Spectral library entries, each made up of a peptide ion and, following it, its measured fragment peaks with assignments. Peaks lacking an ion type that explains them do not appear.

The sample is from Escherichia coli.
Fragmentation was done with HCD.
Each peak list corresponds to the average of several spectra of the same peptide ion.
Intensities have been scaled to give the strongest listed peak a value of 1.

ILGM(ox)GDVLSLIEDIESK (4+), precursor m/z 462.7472
173.0926 (0.26) <y3-H2O^2+>
199.1809 (0.49) <a2>
227.1759 (0.22) <b2>
234.1452 (0.32) <y2>
345.1768 (0.19) <y3-H2O>
363.1874 (0.17) <y3>
476.2734 (0.20) <y4>
591.3002 (0.33) <y5>
720.3420 (1.00) <y6>
833.4268 (0.83) <y7>
946.5136 (0.24) <y8>
1033.5426 (0.51) <y9>
1146.6237 (0.15) <y10>
Match confidence: almost certain, 99%